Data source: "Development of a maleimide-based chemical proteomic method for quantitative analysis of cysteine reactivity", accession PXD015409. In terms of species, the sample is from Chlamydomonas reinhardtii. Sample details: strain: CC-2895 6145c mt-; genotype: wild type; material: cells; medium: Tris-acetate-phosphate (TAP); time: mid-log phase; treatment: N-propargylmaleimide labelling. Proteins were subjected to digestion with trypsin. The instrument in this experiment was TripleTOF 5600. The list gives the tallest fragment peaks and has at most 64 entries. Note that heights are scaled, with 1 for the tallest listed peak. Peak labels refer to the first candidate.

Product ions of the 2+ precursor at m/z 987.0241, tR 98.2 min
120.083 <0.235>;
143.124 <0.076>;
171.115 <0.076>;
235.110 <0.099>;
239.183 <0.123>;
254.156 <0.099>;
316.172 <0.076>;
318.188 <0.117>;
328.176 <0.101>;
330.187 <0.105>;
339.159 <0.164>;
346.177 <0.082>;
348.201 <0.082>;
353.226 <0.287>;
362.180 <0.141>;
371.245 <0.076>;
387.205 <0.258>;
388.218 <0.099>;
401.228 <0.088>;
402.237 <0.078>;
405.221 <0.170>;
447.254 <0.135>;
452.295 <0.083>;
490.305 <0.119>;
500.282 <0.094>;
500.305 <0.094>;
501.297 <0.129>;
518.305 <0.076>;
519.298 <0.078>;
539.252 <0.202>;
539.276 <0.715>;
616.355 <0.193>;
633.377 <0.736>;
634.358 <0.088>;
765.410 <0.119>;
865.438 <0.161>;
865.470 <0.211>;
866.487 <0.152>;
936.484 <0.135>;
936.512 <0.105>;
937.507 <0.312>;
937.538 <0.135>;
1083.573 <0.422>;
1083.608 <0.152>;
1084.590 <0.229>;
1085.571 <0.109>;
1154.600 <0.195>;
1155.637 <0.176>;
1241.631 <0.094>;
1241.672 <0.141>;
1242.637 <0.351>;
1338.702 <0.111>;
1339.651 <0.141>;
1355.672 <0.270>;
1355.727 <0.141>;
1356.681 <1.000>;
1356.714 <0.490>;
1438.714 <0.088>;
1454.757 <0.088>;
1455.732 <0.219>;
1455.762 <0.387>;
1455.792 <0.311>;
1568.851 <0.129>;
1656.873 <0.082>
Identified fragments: 1356.68 = y12, 633.38 = y5, 1083.57 = y9, 387.21 = b4-H2O, 120.08 = immonium F, 1455.73 = y13, 865.47 = y7, 1154.60 = y10, 616.36 = y5-NH3, 405.22 = b4, 1339.65 = y12-NH3, 936.48 = y8, 1568.85 = y14, 490.31 = a5, 318.19 = b3, 500.28 = b5-H2O, 1241.63 = y11, 1438.71 = y13-NH3, 346.18 = int. PFT, 519.30 = y4-NH3, 171.12 = b2, 371.25 = y3-H2O, 518.31 = b5
Leading candidate: AVFSLVN[Deamidated]SAFATMPFTLR [fair]
Precursor neutral mass: 1972.034 Da